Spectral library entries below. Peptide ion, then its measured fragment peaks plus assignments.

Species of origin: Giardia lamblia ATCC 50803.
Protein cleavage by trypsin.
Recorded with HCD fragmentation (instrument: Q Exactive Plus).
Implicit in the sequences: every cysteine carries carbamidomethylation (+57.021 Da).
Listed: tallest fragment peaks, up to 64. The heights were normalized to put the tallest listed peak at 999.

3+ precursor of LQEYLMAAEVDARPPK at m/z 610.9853
129.102=550[y1-H2O]  131.118=272  136.076=735[imm Y]  147.113=207[y1]  171.076=113  173.128=169  175.119=242  183.113=115  183.149=143  187.144=120
199.181=586  200.140=184  201.124=999  211.144=109  215.139=397  216.098=140  225.123=183[b2-NH3]  227.176=205  228.134=142  229.118=284
235.143=111  242.150=380[b2]  243.133=283  249.160=265[y4^2+]  265.119=134  276.167=105[y5-NH3^2+]  277.154=140  293.112=182  341.219=161[y3]  342.201=249
355.069=170  357.178=117  406.198=123[internal EYL]  553.759=235  568.358=250[y5]  592.811=120[y11^2+]  601.324=112  649.356=111[y12^2+]  651.294=201  661.373=119
683.384=316[y6]  734.350=147  738.372=139  751.396=221  764.379=152  765.385=249  782.455=215[y7]  793.887=130  795.402=149[y14^2+]  802.888=265
820.471=117  860.375=107  864.487=114  893.448=295  911.495=210[y8]  944.497=104  978.529=332  982.534=275[y9]  992.494=223  993.494=523
1006.535=140  1053.570=230[y10]  1107.574=128  1184.610=133[y11]
ID confidence: high, 99%

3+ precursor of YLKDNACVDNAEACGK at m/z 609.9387
129.102=999[y1-H2O]  130.086=193[y1-NH3]  133.043=520[imm C(cam)]  136.076=989[imm Y]  143.118=229  147.113=400[y1]  157.133=143  161.092=175  169.096=114  169.134=186
173.129=183  175.119=266  185.127=108  185.165=141  186.087=112[internal NA]  187.107=110[y2-NH3]  189.087=241  197.129=143  201.124=325  202.083=147[internal DN-CO]
204.135=236[y2]  215.140=118  216.098=122  230.077=140[internal DN]  232.110=112  249.160=564[a2]  258.143=103  261.156=111  277.154=150[b2]  299.062=141
304.160=106  355.070=516  361.695=184  364.165=402[y3]  379.712=155  414.225=125  419.200=148  435.202=440[y4]  546.231=112[y5-H2O]  556.760=104
558.301=133  564.245=468[y5]  589.237=137[y11-NH3^2+]  600.771=112  635.282=380[y6]  688.333=207[b6-NH3]  705.358=263[b6]  706.331=118  732.302=129[y7-NH3]  749.326=334[y7]
758.428=118  774.376=137  835.358=111  847.316=251  848.335=114  864.352=589[y8]  865.372=435  918.465=142  943.409=113  963.415=188[y9]
964.438=141  976.477=145  1009.420=138  1071.446=103
ID confidence: high, 99%

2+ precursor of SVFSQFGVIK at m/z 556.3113
84.045=53[imm Q-NH3]  84.081=76[imm K-NH3]  86.097=604[imm L/I]  87.056=74  101.071=75[imm Q]  102.055=34  110.072=42  114.092=41  120.081=585[imm F]  129.066=20
129.102=104[y1-H2O]  130.086=48[y1-NH3]  136.076=82  141.102=69  143.118=21  147.113=116[y1]  157.133=28  159.077=22  159.091=35  159.113=999[a2]
169.097=78[b2-H2O]  173.128=30  175.119=68  183.150=44  185.128=21  185.165=40  187.108=300[b2]  187.143=28  189.087=47  199.180=60
201.123=30  207.113=77[internal FS-CO]  211.144=26  215.139=27  216.098=26[internal SQ]  217.080=31  227.175=30  233.164=23  235.108=47[internal FS]  260.197=75[y2]
261.159=27  298.140=33  304.165=38[internal FGV]  363.167=25[internal FSQ]  405.211=21  416.287=57[y4]  452.754=25  501.245=22  519.257=29  563.356=82[y5]
579.338=21  617.364=27  648.316=21  666.323=23  674.384=33[y6-NH3]  691.413=68[y6]  745.417=28  778.446=200[y7]  816.461=37  885.482=24
905.501=27  925.514=251[y8]  945.495=44  1016.531=38
ID confidence: high, 99%